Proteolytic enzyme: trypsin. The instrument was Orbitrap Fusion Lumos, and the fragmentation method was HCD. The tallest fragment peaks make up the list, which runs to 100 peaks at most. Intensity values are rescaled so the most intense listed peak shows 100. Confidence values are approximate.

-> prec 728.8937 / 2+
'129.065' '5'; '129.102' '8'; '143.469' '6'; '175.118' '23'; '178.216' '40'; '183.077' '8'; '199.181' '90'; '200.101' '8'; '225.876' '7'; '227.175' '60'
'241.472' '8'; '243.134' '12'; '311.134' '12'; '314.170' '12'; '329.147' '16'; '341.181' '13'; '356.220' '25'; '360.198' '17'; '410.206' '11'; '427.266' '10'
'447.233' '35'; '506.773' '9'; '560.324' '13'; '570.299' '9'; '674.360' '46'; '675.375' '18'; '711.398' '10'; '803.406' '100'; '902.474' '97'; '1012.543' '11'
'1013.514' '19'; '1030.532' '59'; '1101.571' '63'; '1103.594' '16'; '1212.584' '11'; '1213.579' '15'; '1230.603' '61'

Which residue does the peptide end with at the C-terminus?
Arginine [R].

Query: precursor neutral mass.
By the relation M = (m/z − 1.00728) × 2, M is 1455.773 Da.

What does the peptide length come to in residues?
13 residues.

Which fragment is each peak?
y1+ = 175.118 | a2+ = 199.181 | b2+ = 227.175 | int. LE = 243.134 | int. EAQ-H2O = 311.134 | int. LEA = 314.170 | int. EAQ = 329.147 | b3+ = 356.220 | y3+ = 360.198 | y4+ = 447.233 | y5+ = 560.324 | y6+ = 674.360 | y7+ = 803.406 | y8+ = 902.474 | y9-NH3+ = 1013.514 | y9+ = 1030.532 | y10+ = 1101.571 | y11-NH3+ = 1213.579 | y11+ = 1230.603

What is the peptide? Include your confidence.
1. LLEAQVENISGQR (very high, 99%)

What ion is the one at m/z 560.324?
The m/z 560.324 peak is y5+, meaning the last 5 residues (ISGQR), charge 1+.

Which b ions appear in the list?
b2 and b3.

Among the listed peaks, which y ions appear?
y1, y3, y4, y5, y6, y7, y8, y9, y10 and y11.